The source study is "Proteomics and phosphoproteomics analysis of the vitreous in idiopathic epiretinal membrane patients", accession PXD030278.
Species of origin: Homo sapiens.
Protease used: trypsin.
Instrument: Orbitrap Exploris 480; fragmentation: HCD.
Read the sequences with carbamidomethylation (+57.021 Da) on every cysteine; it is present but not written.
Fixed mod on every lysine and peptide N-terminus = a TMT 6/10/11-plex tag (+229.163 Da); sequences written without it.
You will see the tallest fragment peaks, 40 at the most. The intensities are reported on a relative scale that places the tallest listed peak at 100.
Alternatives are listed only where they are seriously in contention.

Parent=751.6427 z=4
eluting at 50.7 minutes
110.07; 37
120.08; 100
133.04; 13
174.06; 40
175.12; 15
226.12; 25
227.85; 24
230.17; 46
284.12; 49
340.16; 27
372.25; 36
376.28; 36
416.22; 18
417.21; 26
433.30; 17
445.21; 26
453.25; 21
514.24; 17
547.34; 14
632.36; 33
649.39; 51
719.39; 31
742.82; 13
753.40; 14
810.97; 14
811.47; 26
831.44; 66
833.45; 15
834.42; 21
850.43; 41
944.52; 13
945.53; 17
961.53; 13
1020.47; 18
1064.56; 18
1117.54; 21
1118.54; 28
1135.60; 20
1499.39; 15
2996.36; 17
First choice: AAPYW(diox)ITAPQNLVLSPGEDGTLICR
Estimated confidence: tentative, 40%
Not ruled out: nothing close
Peak labels:
ion	m/z
y(1) +R	175.12
y(6)	719.39
y(7) +D	834.42
y(9) +GE	1020.47
y(10) +P	1117.54
b(2) +AA	372.25
b(4) +PY	632.36
b(5) +W(diox)	850.43
b(7) +IT	1064.56
b(8) +A	1135.60
internal PGE	284.12
internal PQN	340.16
internal PQNL	453.25
Imm-C(cam)	133.04
whole tag	230.17
y(10) isotope	1118.54